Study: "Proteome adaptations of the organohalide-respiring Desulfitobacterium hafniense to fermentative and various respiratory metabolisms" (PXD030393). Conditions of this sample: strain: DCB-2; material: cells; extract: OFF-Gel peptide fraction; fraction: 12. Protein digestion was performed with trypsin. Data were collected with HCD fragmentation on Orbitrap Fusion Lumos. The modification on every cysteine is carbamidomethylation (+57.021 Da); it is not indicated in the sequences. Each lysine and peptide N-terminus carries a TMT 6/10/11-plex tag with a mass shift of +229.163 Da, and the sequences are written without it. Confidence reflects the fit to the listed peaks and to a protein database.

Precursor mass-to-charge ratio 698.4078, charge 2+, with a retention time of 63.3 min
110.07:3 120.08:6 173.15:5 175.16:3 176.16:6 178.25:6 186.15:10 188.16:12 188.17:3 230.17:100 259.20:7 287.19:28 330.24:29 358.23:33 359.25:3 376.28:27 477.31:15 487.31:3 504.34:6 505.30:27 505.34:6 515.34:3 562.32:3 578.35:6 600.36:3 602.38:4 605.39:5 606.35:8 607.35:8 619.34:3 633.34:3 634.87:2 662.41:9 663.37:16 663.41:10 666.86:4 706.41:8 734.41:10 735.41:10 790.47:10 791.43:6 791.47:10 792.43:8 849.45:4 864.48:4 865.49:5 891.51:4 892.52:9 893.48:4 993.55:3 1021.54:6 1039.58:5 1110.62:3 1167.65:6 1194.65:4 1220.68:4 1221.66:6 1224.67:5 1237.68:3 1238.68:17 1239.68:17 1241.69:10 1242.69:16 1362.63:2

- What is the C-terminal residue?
  Lysine, symbol K.

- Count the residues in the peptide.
  A total of 10 residues.

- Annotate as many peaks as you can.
  immonium F = 120.08; cleaved tag = 230.17; a1 = 259.20; b1 = 287.19; a2 = 330.24; b2 = 358.23; y1-NH3 = 359.25; y1 = 376.28; a3 = 477.31; y2-NH3 = 487.31; y2 = 504.34; b3 = 505.30; a4 = 578.35; y3 = 605.39; b4 = 606.35; y4 = 662.41; b5 = 663.37; a6 = 706.41; b6 = 734.41; y6 = 790.47; b7 = 791.43; y6 13C = 791.47; y7 = 891.51

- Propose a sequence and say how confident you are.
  {"GAFTGAGTQK": "very high, 99%"}

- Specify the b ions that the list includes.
  b1, b2, b3, b4, b5, b6 and b7.